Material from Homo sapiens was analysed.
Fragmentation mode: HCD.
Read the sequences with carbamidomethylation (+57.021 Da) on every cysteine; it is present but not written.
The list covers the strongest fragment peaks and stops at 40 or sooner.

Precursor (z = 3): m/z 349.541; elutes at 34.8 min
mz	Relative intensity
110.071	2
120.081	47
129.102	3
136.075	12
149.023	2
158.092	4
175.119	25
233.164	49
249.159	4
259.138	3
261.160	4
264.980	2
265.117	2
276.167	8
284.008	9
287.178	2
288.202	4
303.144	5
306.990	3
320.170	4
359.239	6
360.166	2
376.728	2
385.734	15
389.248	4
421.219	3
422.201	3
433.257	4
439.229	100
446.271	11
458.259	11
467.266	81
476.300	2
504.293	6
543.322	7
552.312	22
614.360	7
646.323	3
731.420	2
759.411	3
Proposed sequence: LYRAPSALR
Assignment confidence: 0.99
Modifications: none | Explained intensity: 43% | Bond coverage: 8 of 8
Annotated peaks: 136.075 [imm. Y] | 158.092 [y1-17] | 175.119 [y1] | 249.159 [a2] | 288.202 [y2] | 320.170 [int. YR] | 359.239 [y3] | 376.728 [y7-18^2] | 385.734 [y7^2] | 433.257 [b3] | 446.271 [y4] | 458.259 [y8-18^2] | 467.266 [y8^2] | 476.300 [a4] | 504.293 [b4] | 543.322 [y5] | 614.360 [y6] | 731.420 [a7] | 759.411 [b7]